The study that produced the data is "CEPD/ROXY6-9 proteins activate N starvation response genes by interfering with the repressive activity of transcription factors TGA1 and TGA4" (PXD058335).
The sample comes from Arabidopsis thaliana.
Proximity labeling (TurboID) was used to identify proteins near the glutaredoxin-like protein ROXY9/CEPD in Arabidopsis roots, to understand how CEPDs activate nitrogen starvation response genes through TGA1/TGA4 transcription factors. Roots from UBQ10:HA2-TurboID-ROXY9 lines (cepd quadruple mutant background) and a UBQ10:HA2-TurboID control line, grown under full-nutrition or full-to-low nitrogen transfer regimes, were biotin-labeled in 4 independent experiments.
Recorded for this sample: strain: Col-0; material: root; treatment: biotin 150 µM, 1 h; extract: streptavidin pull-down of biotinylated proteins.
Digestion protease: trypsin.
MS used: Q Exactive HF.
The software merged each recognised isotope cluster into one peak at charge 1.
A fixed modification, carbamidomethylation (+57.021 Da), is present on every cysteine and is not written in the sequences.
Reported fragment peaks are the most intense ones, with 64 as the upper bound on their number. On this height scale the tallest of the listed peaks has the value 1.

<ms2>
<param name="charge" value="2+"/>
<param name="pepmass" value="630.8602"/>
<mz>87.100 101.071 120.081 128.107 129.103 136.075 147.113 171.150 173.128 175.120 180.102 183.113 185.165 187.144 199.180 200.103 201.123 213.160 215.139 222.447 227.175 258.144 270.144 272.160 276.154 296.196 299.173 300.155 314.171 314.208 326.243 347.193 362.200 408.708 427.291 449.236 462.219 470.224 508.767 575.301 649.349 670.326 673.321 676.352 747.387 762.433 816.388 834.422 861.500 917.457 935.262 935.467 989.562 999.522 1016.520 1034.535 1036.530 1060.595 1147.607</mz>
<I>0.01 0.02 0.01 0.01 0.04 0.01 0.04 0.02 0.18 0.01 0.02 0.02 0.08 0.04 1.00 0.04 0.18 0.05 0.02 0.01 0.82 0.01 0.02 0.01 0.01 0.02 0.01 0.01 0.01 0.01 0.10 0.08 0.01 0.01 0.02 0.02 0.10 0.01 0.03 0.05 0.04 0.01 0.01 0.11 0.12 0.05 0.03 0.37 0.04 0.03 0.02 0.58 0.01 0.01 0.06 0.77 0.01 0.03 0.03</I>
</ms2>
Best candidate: LIVTSATLDAEK
Probability correct: 0.90
Modifications: none; Elemental formula: C55H97N13O20; Theoretical neutral mass: 1259.6973 Da; Intensity explained: 90%; Bond coverage: 11 of 11; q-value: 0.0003; Order not shown by the fragments: none
Assignments: a2 199.180 | b2 227.175 | y10 1034.535 | y9 935.467 | y8 834.422 | internal VT-CO 173.128 | internal VT 201.123 | y7 747.387 | y6 676.352 | b3 326.243 | y4 462.219 | y3 347.193 | internal IV-CO 185.165 | y10-H2O 1016.520 | internal IV 213.160 | y5 575.301 | y1-H2O 129.103 | y1 147.113 | internal TL-CO 187.144 | y11 1147.607 | y10-H2O(2+) 508.767 | y9-H2O 917.457 | b4 427.291 | internal IVT-H2O 296.196 | internal VT-H2O 183.113 | internal TL 215.139 | y8-H2O(2+) 408.708 | internal IVT 314.208 | y2 276.154 | y2-H2O 258.144 | internal LDA 300.155